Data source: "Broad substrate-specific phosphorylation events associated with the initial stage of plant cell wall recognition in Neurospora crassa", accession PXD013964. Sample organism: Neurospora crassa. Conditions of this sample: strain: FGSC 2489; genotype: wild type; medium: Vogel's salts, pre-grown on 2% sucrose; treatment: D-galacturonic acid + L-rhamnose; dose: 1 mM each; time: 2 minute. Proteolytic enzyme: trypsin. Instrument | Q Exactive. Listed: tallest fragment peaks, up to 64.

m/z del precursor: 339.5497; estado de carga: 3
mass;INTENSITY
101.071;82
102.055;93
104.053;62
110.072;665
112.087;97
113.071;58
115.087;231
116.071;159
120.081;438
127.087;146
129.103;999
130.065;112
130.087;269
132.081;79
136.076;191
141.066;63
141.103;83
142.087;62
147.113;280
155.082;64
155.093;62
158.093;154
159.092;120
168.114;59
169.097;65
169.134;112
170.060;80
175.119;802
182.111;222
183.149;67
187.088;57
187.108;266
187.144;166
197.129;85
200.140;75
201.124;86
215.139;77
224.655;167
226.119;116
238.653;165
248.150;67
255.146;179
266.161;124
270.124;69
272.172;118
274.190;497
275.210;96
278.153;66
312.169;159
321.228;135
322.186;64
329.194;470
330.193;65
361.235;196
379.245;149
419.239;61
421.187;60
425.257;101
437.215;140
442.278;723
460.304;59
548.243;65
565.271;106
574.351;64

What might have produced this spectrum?
1) HKLPVLGPR - firm, 99%

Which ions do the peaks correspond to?
175.12 → y1+
272.17 → y2+
329.19 → y3+
442.28 → y4+
266.16 → b2+
379.25 → b3+
238.65 → b4++
158.09 → y1-NH3+
255.15 → y2-NH3+
312.17 → y3-NH3+
248.15 → b2-H2O+
361.24 → b3-H2O+
110.07 → imm. H
112.09 → imm. R-NH3

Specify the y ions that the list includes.
y1, y2, y3 and y4.

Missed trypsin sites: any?
Missed cleavage count: 1; located after K2.

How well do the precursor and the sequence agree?
The calculated m/z is 339.5503, so the error is -1.8 ppm.